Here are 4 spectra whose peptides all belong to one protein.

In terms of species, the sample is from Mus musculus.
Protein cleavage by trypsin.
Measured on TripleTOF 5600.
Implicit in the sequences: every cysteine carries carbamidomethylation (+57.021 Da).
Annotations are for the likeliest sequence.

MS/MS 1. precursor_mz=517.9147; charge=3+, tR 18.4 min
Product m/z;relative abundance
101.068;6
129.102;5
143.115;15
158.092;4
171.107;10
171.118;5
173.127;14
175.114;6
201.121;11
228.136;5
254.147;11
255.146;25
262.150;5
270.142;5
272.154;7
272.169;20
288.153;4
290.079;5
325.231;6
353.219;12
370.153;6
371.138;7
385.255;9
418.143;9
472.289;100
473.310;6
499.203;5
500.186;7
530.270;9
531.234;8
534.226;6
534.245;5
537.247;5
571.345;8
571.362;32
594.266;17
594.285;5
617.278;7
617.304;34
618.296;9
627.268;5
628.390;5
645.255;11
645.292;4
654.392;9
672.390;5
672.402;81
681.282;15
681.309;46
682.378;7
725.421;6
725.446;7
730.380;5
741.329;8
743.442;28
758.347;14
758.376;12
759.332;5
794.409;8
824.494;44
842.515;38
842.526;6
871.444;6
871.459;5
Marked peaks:
262.15  y2 +SR
537.25  y4 +QM(ox)
594.27  y5 +G
681.31  y6 +S
228.14  b2 +QV
645.26  b5 +CEQ
758.35  b6 +L
871.44  b7 +I
158.09  y1-NH3
530.27  y5-CH4SO
617.30  y6-CH4SO
370.15  b3-H2O
371.14  b3-NH3
499.20  b4-H2O
500.19  b4-NH3
627.27  b5-H2O
741.33  b6-NH3
Leading candidate: QVCEQLISGQM(ox)SR, 99%

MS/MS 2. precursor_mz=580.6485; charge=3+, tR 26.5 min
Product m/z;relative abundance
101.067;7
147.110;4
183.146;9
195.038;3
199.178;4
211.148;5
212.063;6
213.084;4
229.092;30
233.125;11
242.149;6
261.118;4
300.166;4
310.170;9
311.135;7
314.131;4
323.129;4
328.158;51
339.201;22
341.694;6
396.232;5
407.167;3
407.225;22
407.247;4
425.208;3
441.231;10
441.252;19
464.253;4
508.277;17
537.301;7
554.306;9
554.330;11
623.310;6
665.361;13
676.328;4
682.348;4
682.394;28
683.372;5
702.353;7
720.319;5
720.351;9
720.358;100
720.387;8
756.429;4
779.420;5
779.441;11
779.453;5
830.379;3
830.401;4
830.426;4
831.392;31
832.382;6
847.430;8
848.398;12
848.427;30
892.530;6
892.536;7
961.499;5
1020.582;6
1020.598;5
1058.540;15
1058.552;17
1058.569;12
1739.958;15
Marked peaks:
147.11  y1 +K
310.17  y2 +Y
407.23  y3 +P
508.28  y4 +T
623.31  y5 +D
720.36  y6 +P
848.43  y7 +Q
961.50  y8 +L
1058.55  y9 +P
756.43  y13^2
229.09  b2 +NN
328.16  b3 +V
441.25  b4 +I
554.33  b5 +L
682.39  b6 +Q
779.44  b7 +P
892.53  b8 +L
1020.58  b9 +Q
702.35  y6-H2O
830.40  y7-H2O
831.39  y7-NH3
212.06  b2-NH3
311.14  b3-NH3
537.30  b5-NH3
665.36  b6-NH3
300.17  a3
242.15  int LQ
339.20  int LQP
Leading candidate: NNVILQPLQPDTPYK, 99%

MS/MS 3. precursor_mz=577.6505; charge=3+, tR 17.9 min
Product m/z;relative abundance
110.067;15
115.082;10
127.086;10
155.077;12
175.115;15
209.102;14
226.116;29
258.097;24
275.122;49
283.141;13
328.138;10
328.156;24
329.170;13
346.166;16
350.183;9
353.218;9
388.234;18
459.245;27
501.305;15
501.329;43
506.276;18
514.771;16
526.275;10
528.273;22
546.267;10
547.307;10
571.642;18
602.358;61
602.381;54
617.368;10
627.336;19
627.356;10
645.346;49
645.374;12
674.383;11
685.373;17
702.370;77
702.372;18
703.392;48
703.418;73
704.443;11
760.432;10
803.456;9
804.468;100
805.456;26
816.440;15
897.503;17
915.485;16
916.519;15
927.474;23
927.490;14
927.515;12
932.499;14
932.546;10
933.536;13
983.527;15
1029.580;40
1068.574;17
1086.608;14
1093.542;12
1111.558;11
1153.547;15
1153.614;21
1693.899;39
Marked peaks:
388.23  y3 +NVR
501.31  y4 +L
602.36  y5 +T
703.42  y6 +T
804.47  y7 +T
932.50  y8 +Q
1029.58  y9 +P
1086.61  y10 +G
275.12  b2 +HH
346.17  b3 +A
459.25  b4 +L
645.35  b6 +SV
702.37  b7 +G
927.47  b9 +PQ
514.77  b10^2 +T
915.49  y8-NH3
506.28  y9-H2O^2
1068.57  y10-H2O
328.16  b3-H2O
528.27  b5-H2O
627.34  b6-H2O
1111.56  b11-H2O
571.64  p-H2O^3
209.10  int HA
283.14  int GPQ
Leading candidate: HHALSVGPQTTTLNVR, 99%

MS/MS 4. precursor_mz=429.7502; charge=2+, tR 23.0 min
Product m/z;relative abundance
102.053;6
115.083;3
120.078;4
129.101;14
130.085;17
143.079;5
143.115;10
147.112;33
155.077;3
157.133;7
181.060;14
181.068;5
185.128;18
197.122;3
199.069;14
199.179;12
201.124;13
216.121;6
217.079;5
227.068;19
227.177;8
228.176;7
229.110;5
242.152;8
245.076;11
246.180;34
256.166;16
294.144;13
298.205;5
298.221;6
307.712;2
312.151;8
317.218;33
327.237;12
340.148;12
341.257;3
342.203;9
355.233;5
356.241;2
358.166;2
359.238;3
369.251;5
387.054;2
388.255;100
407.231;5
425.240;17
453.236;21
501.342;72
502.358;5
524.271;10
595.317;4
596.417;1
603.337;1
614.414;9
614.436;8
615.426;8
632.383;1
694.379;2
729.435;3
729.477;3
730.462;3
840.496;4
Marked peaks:
147.11  y1 +K
246.18  y2 +V
317.22  y3 +A
388.26  y4 +A
501.34  y5 +L
614.41  y6 +L
307.71  y6^2
245.08  b2 +ED
358.17  b3 +L
129.10  y1-H2O
130.09  y1-NH3
227.07  b2-H2O
340.15  b3-H2O
453.24  b4-H2O
524.27  b5-H2O
595.32  b6-H2O
694.38  b7-H2O
102.05  a1
217.08  a2
157.13  int LA-CO
185.13  int LA
199.18  int LL-CO
227.18  int LL
242.15  int AAV
256.17  int LAA
342.20  int DLL
355.23  int LAAV
369.25  int LLAA
Leading candidate: EDLLAAVK, 99%

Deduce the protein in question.
Collagen alpha-1(XII) chain (Col12a1, Q60847).